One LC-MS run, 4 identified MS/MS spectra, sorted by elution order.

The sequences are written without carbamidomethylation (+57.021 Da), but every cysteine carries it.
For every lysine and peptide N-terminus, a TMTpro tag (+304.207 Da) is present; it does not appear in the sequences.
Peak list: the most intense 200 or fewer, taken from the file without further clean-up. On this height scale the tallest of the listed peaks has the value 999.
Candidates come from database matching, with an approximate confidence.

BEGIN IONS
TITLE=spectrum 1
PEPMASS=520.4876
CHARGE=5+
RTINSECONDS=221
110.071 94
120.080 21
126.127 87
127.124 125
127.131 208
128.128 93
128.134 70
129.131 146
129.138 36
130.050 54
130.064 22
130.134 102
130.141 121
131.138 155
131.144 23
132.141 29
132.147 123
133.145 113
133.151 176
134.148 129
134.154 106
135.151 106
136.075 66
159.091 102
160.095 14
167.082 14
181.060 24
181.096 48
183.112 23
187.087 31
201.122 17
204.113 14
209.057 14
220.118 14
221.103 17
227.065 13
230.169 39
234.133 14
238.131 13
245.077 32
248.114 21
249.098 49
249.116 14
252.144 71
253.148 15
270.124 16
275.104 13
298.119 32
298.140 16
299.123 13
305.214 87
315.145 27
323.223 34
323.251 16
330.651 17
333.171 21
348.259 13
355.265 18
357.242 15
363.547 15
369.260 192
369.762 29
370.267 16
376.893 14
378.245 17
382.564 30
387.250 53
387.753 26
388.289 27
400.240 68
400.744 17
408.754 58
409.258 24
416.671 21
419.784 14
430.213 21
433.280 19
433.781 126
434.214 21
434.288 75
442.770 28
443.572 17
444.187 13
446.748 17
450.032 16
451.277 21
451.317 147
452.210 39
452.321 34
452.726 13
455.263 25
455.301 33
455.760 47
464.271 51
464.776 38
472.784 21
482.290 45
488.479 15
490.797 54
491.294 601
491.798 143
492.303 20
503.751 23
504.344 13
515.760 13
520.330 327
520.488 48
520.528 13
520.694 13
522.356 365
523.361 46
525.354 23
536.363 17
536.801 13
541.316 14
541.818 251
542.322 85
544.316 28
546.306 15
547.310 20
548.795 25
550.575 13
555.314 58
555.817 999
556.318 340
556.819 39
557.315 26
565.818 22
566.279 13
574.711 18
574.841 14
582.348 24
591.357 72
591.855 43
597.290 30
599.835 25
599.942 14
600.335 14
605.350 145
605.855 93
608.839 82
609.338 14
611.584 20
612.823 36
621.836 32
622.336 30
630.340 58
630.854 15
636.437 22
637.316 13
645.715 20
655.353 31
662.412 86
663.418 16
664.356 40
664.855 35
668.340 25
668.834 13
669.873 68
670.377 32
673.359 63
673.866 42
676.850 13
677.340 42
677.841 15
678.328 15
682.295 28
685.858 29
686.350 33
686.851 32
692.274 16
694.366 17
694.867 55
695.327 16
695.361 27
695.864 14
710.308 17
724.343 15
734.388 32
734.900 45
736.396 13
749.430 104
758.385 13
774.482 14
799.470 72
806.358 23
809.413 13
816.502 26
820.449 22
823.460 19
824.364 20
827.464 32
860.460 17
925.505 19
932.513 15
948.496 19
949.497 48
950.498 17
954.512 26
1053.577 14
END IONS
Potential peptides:
  KEDEVEEWQ(+0.98)HRAK isolated at M+1 90%
Fragment assignments: {"110.071": "imm. H", "126.127": "reporter ion", "127.124": "reporter ion", "127.131": "reporter ion", "128.128": "reporter ion", "128.134": "reporter ion", "129.131": "reporter ion", "129.138": "reporter ion", "130.134": "reporter ion", "130.141": "reporter ion", "131.138": "reporter ion", "131.144": "reporter ion", "132.141": "reporter ion", "132.147": "reporter ion", "133.145": "reporter ion", "133.151": "reporter ion", "134.148": "reporter ion", "134.154": "reporter ion", "135.151": "reporter ion", "159.091": "imm. W", "160.095": "imm. W M+1", "227.065": "ED-H2O internal", "245.077": "ED internal", "305.214": "cleaved tag", "369.260": "b1^2", "369.762": "b1^2 M+1", "370.267": "b1^2 M+2", "433.781": "b2^2", "451.317": "y1", "452.321": "y1 M+1", "464.271": "y5-NH3^2", "464.776": "y5-NH3^2 M+1", "472.784": "y5^2", "482.290": "b3-H2O^2", "491.294": "b3^2", "491.798": "b3^2 M+1", "492.303": "b3^2 M+2", "504.344": "y2-H2O", "522.356": "y2", "523.361": "y2 M+1", "547.310": "b4-NH3^2", "555.817": "b4^2", "556.318": "b4^2 M+1", "556.819": "b4^2 M+2", "557.315": "b4^2 M+3", "565.818": "y6^2", "605.350": "b5^2", "605.855": "b5^2 M+1", "621.836": "y7-NH3^2", "622.336": "y7-NH3^2 M+1", "630.340": "y7^2", "669.873": "b6^2", "670.377": "b6^2 M+1", "685.858": "y8-H2O^2", "686.350": "y8-NH3^2", "686.851": "y8-NH3^2 M+1", "694.867": "y8^2", "734.388": "b7^2"}

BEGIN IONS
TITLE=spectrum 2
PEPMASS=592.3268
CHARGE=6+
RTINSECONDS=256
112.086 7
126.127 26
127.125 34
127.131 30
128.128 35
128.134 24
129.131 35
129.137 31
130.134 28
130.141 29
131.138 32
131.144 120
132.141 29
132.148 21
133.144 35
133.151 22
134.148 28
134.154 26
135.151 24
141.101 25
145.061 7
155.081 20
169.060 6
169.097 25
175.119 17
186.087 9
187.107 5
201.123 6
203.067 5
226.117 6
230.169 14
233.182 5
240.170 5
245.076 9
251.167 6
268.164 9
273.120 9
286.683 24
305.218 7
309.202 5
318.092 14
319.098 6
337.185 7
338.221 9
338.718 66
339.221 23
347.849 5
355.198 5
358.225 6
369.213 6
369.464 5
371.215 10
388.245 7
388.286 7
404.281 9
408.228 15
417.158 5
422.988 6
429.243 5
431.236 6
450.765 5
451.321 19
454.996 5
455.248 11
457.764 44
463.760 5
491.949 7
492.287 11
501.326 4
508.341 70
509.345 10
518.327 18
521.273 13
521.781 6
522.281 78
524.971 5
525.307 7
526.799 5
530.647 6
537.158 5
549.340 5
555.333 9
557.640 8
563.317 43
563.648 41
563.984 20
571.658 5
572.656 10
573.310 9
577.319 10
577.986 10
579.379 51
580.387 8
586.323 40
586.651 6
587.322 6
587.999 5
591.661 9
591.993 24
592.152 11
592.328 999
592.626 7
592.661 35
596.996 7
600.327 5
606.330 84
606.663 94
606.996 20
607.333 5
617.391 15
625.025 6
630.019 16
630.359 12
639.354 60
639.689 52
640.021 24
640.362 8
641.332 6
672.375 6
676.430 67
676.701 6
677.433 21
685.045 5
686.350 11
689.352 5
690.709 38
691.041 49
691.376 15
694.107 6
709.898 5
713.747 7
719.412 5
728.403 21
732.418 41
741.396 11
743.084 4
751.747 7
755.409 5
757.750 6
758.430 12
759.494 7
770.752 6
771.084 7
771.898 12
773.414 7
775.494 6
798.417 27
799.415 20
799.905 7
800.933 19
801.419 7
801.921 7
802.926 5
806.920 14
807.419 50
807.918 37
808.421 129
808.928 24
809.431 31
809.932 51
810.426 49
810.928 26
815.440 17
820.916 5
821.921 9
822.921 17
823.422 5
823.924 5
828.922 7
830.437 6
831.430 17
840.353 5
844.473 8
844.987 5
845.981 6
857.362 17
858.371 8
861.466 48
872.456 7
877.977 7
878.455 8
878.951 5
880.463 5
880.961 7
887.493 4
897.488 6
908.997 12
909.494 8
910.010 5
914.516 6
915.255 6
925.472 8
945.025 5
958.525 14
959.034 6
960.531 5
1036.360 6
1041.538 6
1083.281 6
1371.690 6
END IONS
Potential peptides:
  RAEHQDKVDEVPGLSGQSDDVPAGK isolated at M+2 90%
Fragment assignments: {"112.086": "imm. R-NH3", "126.127": "reporter ion", "127.125": "reporter ion", "127.131": "reporter ion", "128.128": "reporter ion", "128.134": "reporter ion", "129.131": "reporter ion", "129.137": "reporter ion", "130.134": "reporter ion", "130.141": "reporter ion", "131.138": "reporter ion", "131.144": "reporter ion", "132.141": "reporter ion", "132.148": "reporter ion", "133.144": "reporter ion", "133.151": "reporter ion", "134.148": "reporter ion", "134.154": "reporter ion", "135.151": "reporter ion", "226.117": "PAG internal", "268.164": "PGL internal", "273.120": "SGQ internal", "318.092": "SDD internal", "319.098": "SDD internal M+1", "338.718": "y4^2", "339.221": "y4^2 M+1", "347.849": "b6^3", "355.198": "PGLS internal", "417.158": "SDDV internal", "451.321": "y1", "455.248": "b5-NH3^2", "463.760": "b5^2", "491.949": "b7^3", "492.287": "b7^3 M+1", "508.341": "y2", "509.345": "y2 M+1", "521.273": "b6^2", "524.971": "b8^3", "525.307": "b8^3 M+1", "563.317": "b9^3", "563.648": "b9^3 M+1", "563.984": "b9^3 M+2", "579.379": "y3", "580.387": "y3 M+1", "606.330": "b10^3", "606.663": "b10^3 M+1", "606.996": "b10^3 M+2", "607.333": "b10^3 M+3", "639.354": "b11^3", "639.689": "b11^3 M+1", "640.021": "b11^3 M+2", "676.430": "y4", "677.433": "y4 M+1", "690.709": "b13^3", "691.041": "b13^3 M+1", "691.376": "b13^3 M+2", "728.403": "b14^3", "775.494": "y5", "807.419": "y14-H2O^2", "807.918": "y14-H2O^2 M+1", "808.421": "y14-H2O^2 M+2", "808.928": "y14-H2O^2 M+3", "844.473": "b9^2", "908.997": "b10^2", "909.494": "b10^2 M+1", "958.525": "b11^2", "959.034": "b11^2 M+1", "1041.538": "b6"}

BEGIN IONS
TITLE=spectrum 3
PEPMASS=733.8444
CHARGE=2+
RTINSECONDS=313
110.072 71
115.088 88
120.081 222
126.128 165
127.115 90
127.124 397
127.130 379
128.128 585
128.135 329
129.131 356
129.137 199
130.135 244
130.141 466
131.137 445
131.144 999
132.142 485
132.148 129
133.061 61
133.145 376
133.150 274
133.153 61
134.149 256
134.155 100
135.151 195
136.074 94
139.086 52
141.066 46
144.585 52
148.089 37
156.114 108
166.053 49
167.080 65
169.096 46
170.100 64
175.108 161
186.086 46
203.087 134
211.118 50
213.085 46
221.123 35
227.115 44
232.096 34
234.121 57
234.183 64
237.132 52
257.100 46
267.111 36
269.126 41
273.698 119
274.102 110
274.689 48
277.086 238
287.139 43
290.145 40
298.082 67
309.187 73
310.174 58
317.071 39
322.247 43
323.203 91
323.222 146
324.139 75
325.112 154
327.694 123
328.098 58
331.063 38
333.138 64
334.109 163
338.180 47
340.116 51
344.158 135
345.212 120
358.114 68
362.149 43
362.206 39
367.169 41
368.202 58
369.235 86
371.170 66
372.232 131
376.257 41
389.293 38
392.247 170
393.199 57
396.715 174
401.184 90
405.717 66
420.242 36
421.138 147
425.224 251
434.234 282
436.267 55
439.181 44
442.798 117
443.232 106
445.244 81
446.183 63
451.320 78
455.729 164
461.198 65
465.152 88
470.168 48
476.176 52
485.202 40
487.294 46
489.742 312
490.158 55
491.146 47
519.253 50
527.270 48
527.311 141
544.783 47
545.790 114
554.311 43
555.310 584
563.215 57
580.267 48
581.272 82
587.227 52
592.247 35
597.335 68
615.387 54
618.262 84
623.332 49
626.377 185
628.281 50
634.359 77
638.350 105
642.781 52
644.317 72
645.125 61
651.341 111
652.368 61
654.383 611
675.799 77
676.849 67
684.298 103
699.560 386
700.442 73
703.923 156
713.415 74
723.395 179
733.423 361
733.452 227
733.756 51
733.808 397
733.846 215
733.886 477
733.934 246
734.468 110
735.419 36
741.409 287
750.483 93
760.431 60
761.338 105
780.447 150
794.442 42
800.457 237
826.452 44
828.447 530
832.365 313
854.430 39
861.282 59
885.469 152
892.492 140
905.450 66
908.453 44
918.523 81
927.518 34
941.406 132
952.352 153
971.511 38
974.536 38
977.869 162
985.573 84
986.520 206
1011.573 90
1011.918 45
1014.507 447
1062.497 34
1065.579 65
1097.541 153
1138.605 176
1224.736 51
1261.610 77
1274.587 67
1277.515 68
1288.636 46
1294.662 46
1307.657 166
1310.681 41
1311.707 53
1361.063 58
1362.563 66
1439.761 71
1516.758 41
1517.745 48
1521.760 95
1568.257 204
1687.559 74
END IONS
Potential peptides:
  SYVSSGEM(+15.99)MVG 90%
  SYVSSGEMM(+15.99)VG 5%
Fragment assignments (first sequence): {"126.128": "reporter ion", "127.124": "reporter ion", "127.130": "reporter ion", "128.128": "reporter ion", "128.135": "reporter ion", "129.131": "reporter ion", "129.137": "reporter ion", "130.135": "reporter ion", "130.141": "reporter ion", "131.137": "reporter ion", "131.144": "reporter ion", "132.142": "reporter ion", "132.148": "reporter ion", "133.145": "reporter ion", "133.150": "reporter ion", "133.153": "reporter ion", "134.149": "reporter ion", "134.155": "reporter ion", "135.151": "reporter ion", "136.074": "imm. Y", "175.108": "y2", "274.102": "SGE internal", "334.109": "GEM(+15.99) internal", "392.247": "b1", "421.138": "SGEM(+15.99) internal", "465.152": "GEM(+15.99)M internal", "527.311": "a2", "555.310": "b2", "626.377": "a3", "654.383": "b3", "713.415": "a4", "723.395": "b4-H2O", "733.846": "parent^2", "741.409": "b4", "828.447": "b5", "885.469": "b6", "986.520": "a7", "1014.507": "b7", "1097.541": "b8-CH4SO", "1274.587": "b9-H2O"}

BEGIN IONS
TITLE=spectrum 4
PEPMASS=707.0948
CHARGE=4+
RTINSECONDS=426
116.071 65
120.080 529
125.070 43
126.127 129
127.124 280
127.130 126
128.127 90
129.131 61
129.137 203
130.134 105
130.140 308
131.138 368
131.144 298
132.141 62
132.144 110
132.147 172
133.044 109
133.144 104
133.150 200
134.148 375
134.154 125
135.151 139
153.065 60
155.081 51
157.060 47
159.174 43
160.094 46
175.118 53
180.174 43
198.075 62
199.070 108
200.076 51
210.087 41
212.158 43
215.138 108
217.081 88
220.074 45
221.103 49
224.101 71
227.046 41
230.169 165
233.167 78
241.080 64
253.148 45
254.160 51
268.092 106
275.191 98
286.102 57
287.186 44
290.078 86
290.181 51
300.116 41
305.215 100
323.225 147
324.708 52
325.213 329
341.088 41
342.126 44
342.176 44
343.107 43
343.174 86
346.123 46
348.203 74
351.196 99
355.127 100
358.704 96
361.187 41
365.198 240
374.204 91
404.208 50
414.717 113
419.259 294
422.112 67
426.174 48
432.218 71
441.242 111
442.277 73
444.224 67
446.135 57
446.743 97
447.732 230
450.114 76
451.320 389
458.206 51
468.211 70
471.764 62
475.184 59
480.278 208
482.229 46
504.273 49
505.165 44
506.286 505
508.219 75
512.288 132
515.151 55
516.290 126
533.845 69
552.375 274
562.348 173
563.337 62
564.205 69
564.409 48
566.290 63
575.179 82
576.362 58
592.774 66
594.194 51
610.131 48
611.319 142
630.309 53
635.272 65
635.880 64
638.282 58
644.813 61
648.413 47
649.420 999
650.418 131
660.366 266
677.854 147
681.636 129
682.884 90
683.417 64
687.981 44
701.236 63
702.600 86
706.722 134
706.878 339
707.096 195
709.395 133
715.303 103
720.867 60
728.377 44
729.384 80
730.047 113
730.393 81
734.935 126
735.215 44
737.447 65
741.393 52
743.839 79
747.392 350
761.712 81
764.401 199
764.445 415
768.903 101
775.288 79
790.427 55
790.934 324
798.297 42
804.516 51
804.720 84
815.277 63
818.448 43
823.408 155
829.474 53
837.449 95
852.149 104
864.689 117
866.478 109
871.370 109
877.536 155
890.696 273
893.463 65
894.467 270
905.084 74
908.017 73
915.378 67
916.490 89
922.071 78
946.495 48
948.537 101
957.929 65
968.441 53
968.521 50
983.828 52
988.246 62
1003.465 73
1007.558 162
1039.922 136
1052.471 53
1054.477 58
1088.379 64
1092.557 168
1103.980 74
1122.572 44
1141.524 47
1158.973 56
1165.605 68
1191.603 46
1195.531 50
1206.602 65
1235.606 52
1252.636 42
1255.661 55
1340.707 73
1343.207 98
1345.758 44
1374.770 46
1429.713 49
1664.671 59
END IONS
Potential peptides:
  NSPGSFICECSSESTLDPTK isolated at M+1 99%
Fragment assignments: {"120.080": "imm. F", "126.127": "reporter ion", "127.124": "reporter ion", "127.130": "reporter ion", "128.127": "reporter ion", "129.131": "reporter ion", "129.137": "reporter ion", "130.134": "reporter ion", "130.140": "reporter ion", "131.138": "reporter ion", "131.144": "reporter ion", "132.141": "reporter ion", "132.144": "reporter ion", "132.147": "reporter ion", "133.044": "imm. C(cam)", "133.144": "reporter ion", "133.150": "reporter ion", "134.148": "reporter ion", "134.154": "reporter ion", "135.151": "reporter ion", "305.215": "cleaved tag", "325.213": "y3^2", "419.259": "b1", "450.114": "CEC internal", "451.320": "y1", "506.286": "b2", "552.375": "y2", "649.420": "y3", "650.418": "y3 M+1", "660.366": "b4", "702.600": "parent-NH3^4", "729.384": "b5-H2O", "730.393": "b5-H2O M+1", "747.392": "b5", "764.445": "y4", "877.536": "y5", "894.467": "b6", "1007.558": "b7"}

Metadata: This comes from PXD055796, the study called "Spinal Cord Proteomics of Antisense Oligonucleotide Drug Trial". The sample was sourced from Homo sapiens. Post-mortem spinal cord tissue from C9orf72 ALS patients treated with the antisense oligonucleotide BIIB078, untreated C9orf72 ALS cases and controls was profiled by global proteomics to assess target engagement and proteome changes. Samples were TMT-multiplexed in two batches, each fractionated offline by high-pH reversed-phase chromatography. Conditions of this sample: run type: fraction series; material: spinal cord tissue; extract: high-pH reversed-phase peptide fraction; fraction: 60. Digestion protease: trypsin. Fragmentation: HCD; instrument: Orbitrap Astral.